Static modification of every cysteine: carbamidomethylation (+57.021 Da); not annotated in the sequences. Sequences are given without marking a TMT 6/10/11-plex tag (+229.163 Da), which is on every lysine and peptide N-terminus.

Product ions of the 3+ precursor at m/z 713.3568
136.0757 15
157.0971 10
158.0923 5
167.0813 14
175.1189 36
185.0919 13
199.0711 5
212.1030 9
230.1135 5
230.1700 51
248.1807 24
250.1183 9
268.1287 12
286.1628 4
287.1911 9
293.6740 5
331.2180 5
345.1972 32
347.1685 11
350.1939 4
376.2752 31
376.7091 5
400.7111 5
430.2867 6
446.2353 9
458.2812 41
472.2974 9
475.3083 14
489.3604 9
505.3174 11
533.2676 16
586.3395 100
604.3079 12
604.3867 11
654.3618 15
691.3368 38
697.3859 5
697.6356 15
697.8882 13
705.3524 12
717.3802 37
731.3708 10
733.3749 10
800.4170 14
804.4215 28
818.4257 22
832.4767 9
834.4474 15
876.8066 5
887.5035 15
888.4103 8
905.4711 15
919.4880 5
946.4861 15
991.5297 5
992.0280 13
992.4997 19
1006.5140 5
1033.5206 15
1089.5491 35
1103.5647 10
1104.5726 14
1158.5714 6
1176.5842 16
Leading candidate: DIQMTQSP[Oxidation]STLSASVGDR (fair, 75%); alternatively DIQM[Oxidation]TQSPSTLSASVGDR (speculative, 25%)
The site of the modification is ambiguous.
Explained peaks under the best match:
int(VG): 157.0971
y_1-17: 158.0923
y_1: 175.1189
int(TQ-18): 212.1030
int(TQ): 230.1135
tag ion: 230.1700
b_1: 345.1972
y_3: 347.1685
a_2: 430.2867
y_4: 446.2353
b_2: 458.2812
y_5: 533.2676
b_3: 586.3395
y_6: 604.3079
y_7: 691.3368
b_4: 717.3802
b_5-18: 800.4170
y_8: 804.4215
b_5: 818.4257
y_9: 905.4711
b_6: 946.4861
y_10: 992.4997
b_7: 1033.5206

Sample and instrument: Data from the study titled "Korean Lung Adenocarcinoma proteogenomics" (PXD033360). The sample is from Homo sapiens. The sample: material: lung tissue; clinical group: never-smoker lung adenocarcinoma without EGFR or ALK alteration; extract: tryptic peptides, high-pH reversed-phase fraction, global proteome; fraction: 6. Enzyme used for proteolysis: trypsin. The measurements used Q Exactive as the mass spectrometer and HCD for fragmentation.